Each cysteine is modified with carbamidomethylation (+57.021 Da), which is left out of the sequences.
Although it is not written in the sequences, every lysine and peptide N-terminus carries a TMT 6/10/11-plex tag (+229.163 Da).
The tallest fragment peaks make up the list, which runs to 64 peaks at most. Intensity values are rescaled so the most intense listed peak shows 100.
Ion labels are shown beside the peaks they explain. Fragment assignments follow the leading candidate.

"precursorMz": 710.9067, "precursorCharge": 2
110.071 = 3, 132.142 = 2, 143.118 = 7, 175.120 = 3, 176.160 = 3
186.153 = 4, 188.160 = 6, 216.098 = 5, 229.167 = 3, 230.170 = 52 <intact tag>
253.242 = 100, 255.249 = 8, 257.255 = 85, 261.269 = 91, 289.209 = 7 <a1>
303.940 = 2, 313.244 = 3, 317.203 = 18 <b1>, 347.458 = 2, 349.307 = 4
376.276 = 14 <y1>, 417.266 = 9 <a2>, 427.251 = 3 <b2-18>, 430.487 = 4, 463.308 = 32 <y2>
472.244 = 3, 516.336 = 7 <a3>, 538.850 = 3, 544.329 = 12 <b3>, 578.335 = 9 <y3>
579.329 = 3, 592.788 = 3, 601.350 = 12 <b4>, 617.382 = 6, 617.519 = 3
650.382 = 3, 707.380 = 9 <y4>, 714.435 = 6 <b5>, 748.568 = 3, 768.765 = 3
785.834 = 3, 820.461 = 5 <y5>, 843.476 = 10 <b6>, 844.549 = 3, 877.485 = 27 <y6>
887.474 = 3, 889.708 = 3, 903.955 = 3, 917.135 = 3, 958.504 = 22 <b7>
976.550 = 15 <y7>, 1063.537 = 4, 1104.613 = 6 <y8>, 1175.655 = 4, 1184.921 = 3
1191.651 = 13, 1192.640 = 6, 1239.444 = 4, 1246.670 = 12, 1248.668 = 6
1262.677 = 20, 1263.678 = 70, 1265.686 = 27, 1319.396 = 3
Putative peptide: SQVGLEDSK, secure
Molecular formula: C55[13C]8H107N13[15N]2O21
Theoretical neutral mass: 1419.7975 Da
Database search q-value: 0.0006
Precursor neutral mass: 1419.799 Da
Residues the ladder does not order: none

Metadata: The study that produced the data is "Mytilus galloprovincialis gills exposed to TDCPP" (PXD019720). The sample analysed here came from Mytilus galloprovincialis. The sample: run type: fraction series; material: gills; mixed conditions: control, solvent control (acetone) and TDCPP 10 µg/L at 7 and 28 days; extract: high pH reversed-phase peptide fraction; fraction: fraction 3. Enzyme used for proteolysis: trypsin. Acquisition was done on LTQ Orbitrap Elite.